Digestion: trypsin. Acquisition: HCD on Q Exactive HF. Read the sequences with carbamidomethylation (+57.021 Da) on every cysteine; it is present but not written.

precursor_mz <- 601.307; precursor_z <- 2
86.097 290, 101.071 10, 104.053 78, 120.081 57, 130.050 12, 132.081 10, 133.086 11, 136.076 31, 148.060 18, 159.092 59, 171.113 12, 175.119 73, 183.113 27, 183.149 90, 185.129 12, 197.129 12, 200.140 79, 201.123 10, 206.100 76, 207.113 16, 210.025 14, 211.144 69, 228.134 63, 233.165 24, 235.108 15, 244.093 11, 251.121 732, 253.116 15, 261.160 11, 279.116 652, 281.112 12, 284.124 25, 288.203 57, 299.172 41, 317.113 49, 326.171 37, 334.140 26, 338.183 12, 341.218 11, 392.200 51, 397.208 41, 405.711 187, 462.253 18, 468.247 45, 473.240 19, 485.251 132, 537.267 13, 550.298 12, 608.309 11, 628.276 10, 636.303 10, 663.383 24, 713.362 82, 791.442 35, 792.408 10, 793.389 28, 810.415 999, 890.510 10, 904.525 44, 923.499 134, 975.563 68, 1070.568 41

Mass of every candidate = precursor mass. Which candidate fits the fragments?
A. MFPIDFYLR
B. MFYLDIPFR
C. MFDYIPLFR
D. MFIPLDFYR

Answer D: MFIPLDFYR.

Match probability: 0.99
Fragment ions: imm. L/I 86.10 | imm. M 104.05 | imm. F 120.08 | imm. Y 136.08 | y1+ 175.12 | internal IP-CO 183.15 | internal IP 211.14 | internal FI-CO 233.17 | a2+ 251.12 | internal FI 261.16 | b2+ 279.12 | internal PLD 326.17 | y2+ 338.18 | b3+ 392.20 | y6++ 405.71 | y7++ 462.25 | internal PLDF 473.24 | y3+ 485.25 | internal PLDFY 636.30 | y5+ 713.36 | y6-H2O+ 792.41 | y6-NH3+ 793.39 | y6+ 810.42 | y7+ 923.50 | y8+ 1070.57